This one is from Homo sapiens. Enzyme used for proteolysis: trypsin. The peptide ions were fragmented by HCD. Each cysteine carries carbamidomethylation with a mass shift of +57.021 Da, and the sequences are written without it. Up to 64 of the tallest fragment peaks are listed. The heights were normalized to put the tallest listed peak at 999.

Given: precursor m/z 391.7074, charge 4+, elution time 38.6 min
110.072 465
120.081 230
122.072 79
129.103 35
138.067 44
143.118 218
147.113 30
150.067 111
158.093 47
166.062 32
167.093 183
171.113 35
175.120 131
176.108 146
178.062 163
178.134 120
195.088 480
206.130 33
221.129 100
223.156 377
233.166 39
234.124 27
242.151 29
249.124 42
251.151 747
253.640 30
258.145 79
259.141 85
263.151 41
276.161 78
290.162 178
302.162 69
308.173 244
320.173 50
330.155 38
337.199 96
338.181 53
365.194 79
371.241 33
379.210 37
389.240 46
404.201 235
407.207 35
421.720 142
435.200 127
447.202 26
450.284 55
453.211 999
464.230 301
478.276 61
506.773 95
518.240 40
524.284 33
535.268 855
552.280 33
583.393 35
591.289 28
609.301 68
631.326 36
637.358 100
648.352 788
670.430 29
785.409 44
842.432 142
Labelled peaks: 175.12 = y1, 407.21 = y3, 464.23 = y4, 535.27 = y5, 648.35 = y6, 785.41 = y7, 842.43 = y8, 421.72 = y8^2, 506.77 = y10^2, 251.15 = b2, 338.18 = b3, 453.21 = b4, 552.28 = b5, 609.30 = b6, 158.09 = y1-NH3, 259.14 = y2-NH3, 447.20 = y4-NH3, 518.24 = y5-NH3, 631.33 = y6-NH3, 320.17 = b3-H2O, 435.20 = b4-H2O, 591.29 = b6-H2O, 223.16 = a2, 524.28 = a5, 143.12 = internal GI-CO, 167.09 = internal GH-CO, 171.11 = internal GI, 195.09 = internal GH, 242.15 = internal LAG, 308.17 = internal IGH, 365.19 = internal GIGH, 379.21 = internal GHLA, 110.07 = Imm-H
Assignment: HLSDVGIGHLAGMTR
Est. probability: 0.99
Other contenders: none
Modifications: none
Molecular formula: C66H110N22O20S
Theoretical neutral mass: 1562.7987 Da
Precursor error: +1.1 ppm
Share of listed intensity explained: 74%
Bond coverage: 12 of 14
Order taken from the database: H1-L2, M13-T14